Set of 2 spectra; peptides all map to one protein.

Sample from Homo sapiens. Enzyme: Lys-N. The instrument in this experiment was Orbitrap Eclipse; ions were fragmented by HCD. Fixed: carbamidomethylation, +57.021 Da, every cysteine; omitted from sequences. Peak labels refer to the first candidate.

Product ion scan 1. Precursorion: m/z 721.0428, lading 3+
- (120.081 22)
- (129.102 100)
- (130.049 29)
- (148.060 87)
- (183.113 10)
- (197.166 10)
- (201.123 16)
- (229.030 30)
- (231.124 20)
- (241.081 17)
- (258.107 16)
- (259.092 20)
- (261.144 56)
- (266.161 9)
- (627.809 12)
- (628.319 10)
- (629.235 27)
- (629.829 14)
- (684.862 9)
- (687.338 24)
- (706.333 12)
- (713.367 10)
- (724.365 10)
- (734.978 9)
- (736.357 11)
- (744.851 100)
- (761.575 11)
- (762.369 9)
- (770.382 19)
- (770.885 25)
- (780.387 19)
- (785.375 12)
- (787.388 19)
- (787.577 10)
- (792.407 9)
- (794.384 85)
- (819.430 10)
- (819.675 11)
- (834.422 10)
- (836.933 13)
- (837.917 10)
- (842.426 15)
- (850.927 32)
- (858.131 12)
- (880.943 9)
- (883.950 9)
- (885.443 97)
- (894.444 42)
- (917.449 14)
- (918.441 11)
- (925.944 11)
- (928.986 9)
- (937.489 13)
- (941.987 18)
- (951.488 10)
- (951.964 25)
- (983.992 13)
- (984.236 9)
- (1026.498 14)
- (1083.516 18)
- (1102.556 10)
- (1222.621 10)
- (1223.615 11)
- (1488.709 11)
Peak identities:
ion	m/z
y1	148.060
y2	261.144
b10²⁺	629.829
b11²⁺	687.338
b12	1488.709
b12²⁺	744.851
b13²⁺	794.384
b14²⁺	850.927
b15²⁺	894.444
y1-H2O	130.049
b13-H2O²⁺	785.375
b16-H2O²⁺	941.987
int. LS-H2O	183.113
int. LS	201.123
Putative peptide: KIETELRDICN[+0.9840]DVLSLLE - 0.95

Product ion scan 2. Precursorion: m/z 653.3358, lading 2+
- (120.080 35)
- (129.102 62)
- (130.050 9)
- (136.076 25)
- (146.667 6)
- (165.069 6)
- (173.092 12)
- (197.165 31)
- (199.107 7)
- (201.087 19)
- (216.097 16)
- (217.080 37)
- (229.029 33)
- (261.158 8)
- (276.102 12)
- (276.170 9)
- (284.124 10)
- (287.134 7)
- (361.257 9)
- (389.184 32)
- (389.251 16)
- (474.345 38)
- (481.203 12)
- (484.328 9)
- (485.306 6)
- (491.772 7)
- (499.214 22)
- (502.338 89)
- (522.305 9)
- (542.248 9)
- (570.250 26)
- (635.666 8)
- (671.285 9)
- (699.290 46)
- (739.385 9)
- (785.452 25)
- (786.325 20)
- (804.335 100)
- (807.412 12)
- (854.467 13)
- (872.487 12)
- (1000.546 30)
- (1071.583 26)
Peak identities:
ion	m/z
y8	804.335
b2	276.170
b3	389.251
b4	502.338
b7	785.452
b8	872.487
b9	1000.546
b10	1071.583
y2-H2O	217.080
y8-H2O	786.325
b4-H2O	484.328
b4-NH3	485.306
b8-H2O	854.467
b9-H2O²⁺	491.772
a3	361.257
a4	474.345
int. AE-CO	173.092
int. AE	201.087
int. SQ	216.097
int. FL	261.158
int. PN[+0.9840]A	284.124
int. ASQ	287.134
int. PN[+0.9840]ASQ	499.214
int. PN[+0.9840]ASQA	570.250
imm F	120.080
Putative peptide: KFLIPN[+0.9840]ASQAES - 0.95

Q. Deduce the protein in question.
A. 14-3-3 protein zeta/delta (YWHAZ, P63104).

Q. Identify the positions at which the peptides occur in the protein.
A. KIETELRDICNDVLSLLE (85-102), KFLIPNASQAES (103-114).

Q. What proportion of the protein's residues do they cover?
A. Of the 245 residues in the protein, the peptides cover 30, or 12%.